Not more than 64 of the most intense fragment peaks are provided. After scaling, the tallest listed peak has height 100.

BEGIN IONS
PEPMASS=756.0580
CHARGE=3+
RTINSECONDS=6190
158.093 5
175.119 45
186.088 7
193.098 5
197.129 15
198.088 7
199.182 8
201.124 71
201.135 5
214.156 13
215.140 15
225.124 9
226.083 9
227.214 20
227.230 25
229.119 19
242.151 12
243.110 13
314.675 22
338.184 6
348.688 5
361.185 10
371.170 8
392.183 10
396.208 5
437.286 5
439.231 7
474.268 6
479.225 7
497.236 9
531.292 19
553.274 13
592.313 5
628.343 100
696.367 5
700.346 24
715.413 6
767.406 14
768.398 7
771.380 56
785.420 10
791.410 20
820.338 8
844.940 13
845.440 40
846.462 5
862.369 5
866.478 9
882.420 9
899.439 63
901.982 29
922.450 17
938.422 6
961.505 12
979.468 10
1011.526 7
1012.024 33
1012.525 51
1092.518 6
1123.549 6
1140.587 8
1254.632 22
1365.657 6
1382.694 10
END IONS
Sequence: QLANSLSAVQNQLQAFNTYR - 0.99
Formula: C98H156N30O32 | Theoretical neutral mass: 2265.1502 Da | Precursor error: +0.9 ppm | Cleavages seen: 11 of 19 | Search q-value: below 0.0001 | Observed mass: 2265.152 Da | Residues the ladder does not order: Q1-L2, A3-A8, Q10-N11, Q12-L13
Matched peaks: y7 = 899.439; y6 = 771.380; y1 = 175.119; y5 = 700.346; b8-H2O = 767.406; a2 = 214.156; y4 = 553.274; b2 = 242.151; y11 = 1382.694; b8 = 785.420; b5-NH3 = 497.236; b2-NH3 = 225.124; y7-NH3 = 882.420; b9-H2O = 866.478; y9 = 1140.587; int(QNQ) = 371.170; y3 = 439.231; b8-NH3 = 768.398; y2 = 338.184; y11-NH3 = 1365.657; y9-NH3 = 1123.549; b7-H2O = 696.367; y1-NH3 = 158.093

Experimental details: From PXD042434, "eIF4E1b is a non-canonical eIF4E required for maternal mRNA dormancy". The sample under study is from Danio rerio. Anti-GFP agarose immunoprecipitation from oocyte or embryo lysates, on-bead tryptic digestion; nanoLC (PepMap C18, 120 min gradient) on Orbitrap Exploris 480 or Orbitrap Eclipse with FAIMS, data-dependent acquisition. Digestion: trypsin. The fragmentation method was HCD.